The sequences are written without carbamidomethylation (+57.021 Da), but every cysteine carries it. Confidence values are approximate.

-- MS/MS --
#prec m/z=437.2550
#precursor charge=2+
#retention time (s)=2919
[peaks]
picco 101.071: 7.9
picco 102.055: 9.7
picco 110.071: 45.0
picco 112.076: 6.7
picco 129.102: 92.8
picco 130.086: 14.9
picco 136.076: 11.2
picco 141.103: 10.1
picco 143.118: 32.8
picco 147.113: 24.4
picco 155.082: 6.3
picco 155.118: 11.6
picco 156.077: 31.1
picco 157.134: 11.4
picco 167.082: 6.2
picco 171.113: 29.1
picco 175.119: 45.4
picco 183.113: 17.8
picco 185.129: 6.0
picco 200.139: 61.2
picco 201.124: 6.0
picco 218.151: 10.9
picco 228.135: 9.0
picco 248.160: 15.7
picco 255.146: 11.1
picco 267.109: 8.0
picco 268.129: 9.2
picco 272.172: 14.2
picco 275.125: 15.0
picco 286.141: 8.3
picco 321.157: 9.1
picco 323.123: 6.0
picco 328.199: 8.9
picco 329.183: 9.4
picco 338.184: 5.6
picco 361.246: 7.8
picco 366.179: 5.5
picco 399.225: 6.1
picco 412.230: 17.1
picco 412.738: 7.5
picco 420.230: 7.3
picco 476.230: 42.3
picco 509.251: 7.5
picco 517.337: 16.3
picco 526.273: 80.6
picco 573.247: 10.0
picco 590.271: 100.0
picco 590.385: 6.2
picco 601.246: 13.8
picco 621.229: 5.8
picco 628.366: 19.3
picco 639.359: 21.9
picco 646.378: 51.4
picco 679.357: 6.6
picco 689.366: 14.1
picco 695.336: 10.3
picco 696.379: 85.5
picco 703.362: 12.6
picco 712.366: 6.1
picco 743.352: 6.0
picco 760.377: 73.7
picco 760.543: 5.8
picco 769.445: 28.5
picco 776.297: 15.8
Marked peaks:
y1 +K 147.113
y2 +T 248.160
y3 +I 361.246
y4 +K(fo) 517.337
y5 +E 646.378
b2 +NI 228.135
y1-H2O 129.102
y1-NH3 130.086
y5-H2O 628.366
a2 200.139
a3 329.183
imm. E 102.055
Putative peptide: NIEK(fo)ITK - 90%
PTMs: formylation on K4
Precursor error: -1.5 ppm
Intensity explained: 25%
Protein: ATP synthase subunit gamma, mitochondrial (ATP3, P38077)

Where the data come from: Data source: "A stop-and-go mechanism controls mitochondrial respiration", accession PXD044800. Sample from Saccharomyces cerevisiae. Proteins were cut into peptides with trypsin. Acquisition instrument: Orbitrap Exploris 480.